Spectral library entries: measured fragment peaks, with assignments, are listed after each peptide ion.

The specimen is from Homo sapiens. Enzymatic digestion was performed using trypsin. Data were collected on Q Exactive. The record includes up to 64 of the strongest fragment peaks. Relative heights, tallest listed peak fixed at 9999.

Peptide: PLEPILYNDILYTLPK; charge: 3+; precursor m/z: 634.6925
(136.075,9999) "imm(Y)" | (244.164,7450) "y2" | (340.185,4580) "b3"
(211.143,4296) "b2" | (183.147,3623) "a2" | (734.435,3213) "y6"
(663.404,2834) "b6" | (550.321,2190) "b5" | (621.358,2126) "y5"
(147.107,1935) | (360.191,1523) "int. LYT-H2O" | (129.102,1426) "y1-H2O"
(324.227,1326) "int. PIL" | (378.201,1272) "int. LYT" | (226.154,1242) "y2-H2O"
(393.139,1216) "int. YND" | (277.154,1178) "int. LY" | (437.233,1100) "b4"
(212.120,1084) | (357.247,1078) "y3" | (580.284,1070)
(249.159,994) "int. LY-CO" | (278.120,965) | (458.296,881) "y4"
(230.076,871) "int. ND" | (716.354,823) "int. PILYND" | (522.325,810) "a5"
(201.123,785) | (227.147,779) | (1055.527,767) "b9"
(878.408,677) | (130.088,669) "y1-NH3" | (120.081,620)
(847.530,582) "y7" | (376.112,580) | (461.218,578)
(119.049,561) | (473.276,558) | (101.087,546)
(199.180,546) | (1076.601,536) "y9" | (184.126,532)
(963.515,531) | (343.161,526) "int. NDI" | (433.218,514)
(826.467,514) "b7" | (991.493,510) | (453.268,490) "int. LEPI"
(962.552,440) "y8" | (860.403,437) | (294.180,418)
(921.585,412) | (1077.587,389) | (202.091,384)
(506.223,381) "int. LYND" | (636.416,377) | (261.086,365)
(247.107,361) "int. YT-H2O" | (265.118,359) "int. YT" | (260.196,358)
(791.380,354) | (216.097,325) | (709.410,323)
(439.709,323)
Reliability: very strong, 99%

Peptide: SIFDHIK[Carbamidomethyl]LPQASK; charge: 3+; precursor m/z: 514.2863
(173.128,9999) "a2" | (120.081,1966) "imm(F)" | (129.111,1905)
(530.293,1653) "y5" | (400.160,1634) "int. FDH" | (110.072,1350) "imm(H)"
(201.123,1083) "b2" | (147.112,1036) "y1" | (670.871,1030) "y11^2"
(136.076,1000) | (130.082,970) | (539.821,898) "y9^2"
(234.145,797) "y2" | (305.181,732) "y3" | (811.447,707)
(128.101,676) | (828.492,676) "y7" | (185.137,636)
(159.087,608) | (226.119,546) "int. PQ" | (643.371,463) "y6"
(143.118,453) | (244.155,452) | (199.163,450)
(175.119,448) | (251.150,383) "int. HI" | (141.102,377)
(382.151,352) | (597.334,347) "y10^2" | (253.092,345) "int. DH"
(661.860,344) "y11-H2O^2" | (941.572,338) "y8" | (101.071,335) "imm(Q)"
(698.360,334) | (131.097,310) | (297.155,305) "int. PQA"
(105.066,303) | (187.108,293) | (233.165,271)
(157.134,250) | (186.122,247) | (256.203,241)
(225.109,238) | (156.077,235) | (216.135,232) "y2-H2O"
(223.155,221) "int. HI-CO" | (485.246,221) | (366.176,207) "int. DHI"
(242.149,205) | (177.103,205) | (519.284,200)
(648.358,197) | (478.260,182) | (686.418,177)
(132.081,168) | (229.117,164) | (384.190,158)
(433.241,157) "y4" | (554.298,154) | (406.219,153)
(115.087,151) | (102.055,148) | (282.179,147)
(653.348,146)
Reliability: strong, 85%